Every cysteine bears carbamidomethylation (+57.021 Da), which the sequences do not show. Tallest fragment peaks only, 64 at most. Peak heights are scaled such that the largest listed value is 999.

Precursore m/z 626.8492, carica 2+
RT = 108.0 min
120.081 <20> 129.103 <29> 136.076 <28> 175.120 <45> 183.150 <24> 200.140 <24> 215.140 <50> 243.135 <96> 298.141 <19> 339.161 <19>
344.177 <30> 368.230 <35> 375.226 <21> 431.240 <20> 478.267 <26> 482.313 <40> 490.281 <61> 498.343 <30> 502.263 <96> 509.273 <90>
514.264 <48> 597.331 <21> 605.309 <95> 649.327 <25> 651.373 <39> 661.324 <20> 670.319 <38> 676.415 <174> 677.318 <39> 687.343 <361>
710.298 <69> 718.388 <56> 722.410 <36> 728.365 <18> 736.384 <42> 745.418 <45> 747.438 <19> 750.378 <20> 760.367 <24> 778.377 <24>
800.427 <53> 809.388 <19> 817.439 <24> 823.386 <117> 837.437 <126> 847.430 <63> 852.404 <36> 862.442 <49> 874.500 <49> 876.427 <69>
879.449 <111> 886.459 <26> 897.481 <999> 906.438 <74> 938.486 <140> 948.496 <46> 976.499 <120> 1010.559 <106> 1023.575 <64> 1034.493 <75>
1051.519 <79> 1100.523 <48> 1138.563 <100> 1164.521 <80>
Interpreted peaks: y1 (175.120), y6 (687.343), y6(2+) (344.177), y7 (800.427), y8 (897.481), y9 (1010.559), b2 (243.135), y6-NH3 (670.319), a2 (215.140)
Match: IEIPLPNETAR, 99%
Formula: C55H93N15O18
Monoisotopic mass: 1251.6823 Da
Intensity explained: 38%
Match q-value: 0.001
Species: Toxoplasma gondii
Order not fixed by the main ion series: I1-E2, P6-A10
Another precursor seems to contribute: DSLTDAYLLDK/2 at m/z 627.32, with y3 (375.226), y5 (651.373), y6 (722.410), y7 (837.437), y8 (938.486)

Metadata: Organisms in this study: Homo sapiens and Toxoplasma gondii RH. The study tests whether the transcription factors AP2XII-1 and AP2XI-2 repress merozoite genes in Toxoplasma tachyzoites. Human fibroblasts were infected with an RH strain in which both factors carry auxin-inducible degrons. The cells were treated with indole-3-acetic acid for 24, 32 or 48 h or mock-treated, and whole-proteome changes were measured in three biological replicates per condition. Conditions of this sample: strain: RH AP2XII-1 mAID / AP2XI-2 mAID; material: infected human foreskin fibroblast cells; genotype: AP2XII-1 and AP2XI-2 conditional double knockdown (auxin-inducible degron); treatment: indole-3-acetic acid (AP2 depletion); time: 48 h; medium: DMEM with 10% fetal bovine serum. Peptides were generated by digestion with trypsin. The instrument was Q Exactive HF.